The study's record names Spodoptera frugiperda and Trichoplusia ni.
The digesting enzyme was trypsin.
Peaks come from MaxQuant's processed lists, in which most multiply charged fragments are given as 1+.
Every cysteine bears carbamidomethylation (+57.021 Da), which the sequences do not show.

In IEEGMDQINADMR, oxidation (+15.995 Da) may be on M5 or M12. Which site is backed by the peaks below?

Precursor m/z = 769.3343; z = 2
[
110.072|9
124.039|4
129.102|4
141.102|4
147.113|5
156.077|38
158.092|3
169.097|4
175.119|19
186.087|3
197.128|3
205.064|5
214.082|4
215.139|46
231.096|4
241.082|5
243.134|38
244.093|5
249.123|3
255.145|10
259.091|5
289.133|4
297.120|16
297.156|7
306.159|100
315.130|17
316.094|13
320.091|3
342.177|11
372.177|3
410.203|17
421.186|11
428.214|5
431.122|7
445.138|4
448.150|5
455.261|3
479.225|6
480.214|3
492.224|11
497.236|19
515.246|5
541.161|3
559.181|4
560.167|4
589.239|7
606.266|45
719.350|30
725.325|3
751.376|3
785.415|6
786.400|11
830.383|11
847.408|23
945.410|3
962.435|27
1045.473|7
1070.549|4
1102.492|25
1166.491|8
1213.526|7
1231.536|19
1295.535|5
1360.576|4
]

The modification lies on M5, hence IEEGM[Oxidation]DQINADMR. y2 at 306.159, y5 at 606.266 and y6 at 719.350: consistent with M5, not with M12.

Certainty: 99%
Peak annotations: y1-NH3 at 158.092, y1 at 175.119, internal-NA at 186.087, internal-GM[Oxidation] at 205.064, a2 at 215.139, internal-EE-CO at 231.096, internal-EE-H2O at 241.082, b2 at 243.134, internal-DQ at 244.093, internal-EE at 259.091, y2-NH3 at 289.133, y2 at 306.159, internal-GM[Oxidation]D at 320.091, b3 at 372.177, y3 at 421.186, internal-GM[Oxidation]DQ at 448.150, y4 at 492.224, y5-NH3 at 589.239, y5 at 606.266, y6 at 719.350, y7-NH3 at 830.383, y7 at 847.408, y8-NH3 at 945.410, y8 at 962.435, y9-CH4SO at 1045.473, y10-CH4SO at 1102.492, y10 at 1166.491, y11-CH4SO at 1231.536, y11 at 1295.535, y12-CH4SO at 1360.576